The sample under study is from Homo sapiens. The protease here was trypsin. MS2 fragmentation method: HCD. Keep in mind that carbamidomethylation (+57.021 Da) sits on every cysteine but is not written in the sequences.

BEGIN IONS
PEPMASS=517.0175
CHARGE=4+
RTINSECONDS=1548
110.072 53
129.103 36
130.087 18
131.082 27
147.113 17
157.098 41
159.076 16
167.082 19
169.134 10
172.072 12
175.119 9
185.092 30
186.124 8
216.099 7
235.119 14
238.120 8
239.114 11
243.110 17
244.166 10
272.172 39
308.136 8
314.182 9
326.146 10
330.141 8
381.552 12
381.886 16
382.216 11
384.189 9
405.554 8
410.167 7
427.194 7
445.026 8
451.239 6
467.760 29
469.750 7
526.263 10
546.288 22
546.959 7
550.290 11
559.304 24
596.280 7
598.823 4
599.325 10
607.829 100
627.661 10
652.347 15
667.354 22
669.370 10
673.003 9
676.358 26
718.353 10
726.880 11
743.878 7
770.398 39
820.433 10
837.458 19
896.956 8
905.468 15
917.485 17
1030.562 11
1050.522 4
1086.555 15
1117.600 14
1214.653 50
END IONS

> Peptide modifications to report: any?
No, none to report.

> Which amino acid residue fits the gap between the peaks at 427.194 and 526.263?
The gap comes to 99.069. The residue that fits is valine (V), residue mass 99.068.

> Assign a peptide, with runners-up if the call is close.
PSAGNVSTHPSLSQRPGGSTK (very high, 99%)

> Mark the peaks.
147.113 y1, 546.288 y6, 917.485 y9, 1030.562 y10, 1117.600 y11, 559.304 y11^2+, 1214.653 y12, 607.829 y12^2+, 405.554 y12^3+, 676.358 y13^2+, 451.239 y13^3+, 726.880 y14^2+, 770.398 y15^2+, 546.959 y16^3+, 905.468 y18^2+, 627.661 y19^3+, 185.092 b2, 427.194 b5, 526.263 b6, 129.103 y1-H2O, 130.087 y1-NH3, 550.290 y11-H2O^2+, 598.823 y12-H2O^2+, 667.354 y13-H2O^2+, 896.956 y18-NH3^2+, 167.082 b2-H2O, 238.120 b3-H2O, 410.167 b5-NH3, 157.098 a2, 131.082 internal SA-CO, 159.076 internal SA, 172.072 internal GN, 216.099 internal SQ, 235.119 internal HP, 239.114 internal TH, 243.110 internal AGN, 308.136 internal STH-H2O, 326.146 internal STH, 330.141 internal SAGN, 669.370 internal PSLSQR, 110.072 immonium H

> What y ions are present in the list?
y1, y6, y9, y10, y11, y12, y13, y14, y15, y16, y18 and y19.

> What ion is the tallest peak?
The peak at m/z 607.829 comes from y12^2+, that is, the last 12 residues (PSLSQRPGGSTK), charge 2+.